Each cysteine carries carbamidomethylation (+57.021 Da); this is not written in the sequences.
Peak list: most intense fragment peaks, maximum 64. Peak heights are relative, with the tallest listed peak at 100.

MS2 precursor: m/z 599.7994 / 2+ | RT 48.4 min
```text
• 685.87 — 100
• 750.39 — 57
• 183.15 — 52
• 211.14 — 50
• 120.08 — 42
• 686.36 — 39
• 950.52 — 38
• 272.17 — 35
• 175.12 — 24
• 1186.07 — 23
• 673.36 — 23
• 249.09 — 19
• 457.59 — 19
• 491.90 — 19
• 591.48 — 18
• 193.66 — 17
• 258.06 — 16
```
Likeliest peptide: TM(ox)TVFSLMPR
ID confidence: 90%
Chemical formula: C52H87N13O15S2 | Intensity explained: 30% | Cleavages seen: 4 of 9 | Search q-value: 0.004 | Species: Caenorhabditis elegans
Peaks accounted for: 120.08 = Imm-F; 175.12 = y1+; 249.09 = b2+; 272.17 = y2+; 750.39 = y6+

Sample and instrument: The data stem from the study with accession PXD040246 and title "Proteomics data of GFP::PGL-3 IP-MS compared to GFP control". Organism(s): Caenorhabditis elegans. The digest was prepared with trypsin. Precursors were fragmented using HCD; instrument: Orbitrap Exploris 480.